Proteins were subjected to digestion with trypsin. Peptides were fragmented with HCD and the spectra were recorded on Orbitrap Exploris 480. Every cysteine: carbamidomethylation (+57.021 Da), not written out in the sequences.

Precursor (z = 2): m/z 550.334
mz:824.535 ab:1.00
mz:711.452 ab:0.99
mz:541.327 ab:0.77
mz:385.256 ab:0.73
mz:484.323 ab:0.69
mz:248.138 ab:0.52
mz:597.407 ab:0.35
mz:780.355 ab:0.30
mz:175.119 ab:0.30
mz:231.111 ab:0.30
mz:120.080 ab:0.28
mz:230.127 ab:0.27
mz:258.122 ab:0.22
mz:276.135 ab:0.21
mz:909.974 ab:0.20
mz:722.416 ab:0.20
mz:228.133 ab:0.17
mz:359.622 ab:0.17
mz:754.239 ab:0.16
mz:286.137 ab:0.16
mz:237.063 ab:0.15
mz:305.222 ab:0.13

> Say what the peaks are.
y1+ at 175.119 | y3+ at 385.256 | y4+ at 484.323 | y5+ at 597.407 | y6+ at 711.452 | y7+ at 824.535 | b2+ at 276.135 | b2-H2O+ at 258.122 | a2+ at 248.138 | parent-H2O++ at 541.327 | internal-LN at 228.133 | Imm-F at 120.080

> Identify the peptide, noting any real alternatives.
QFLNIVPLR
Chance of being right: 0.99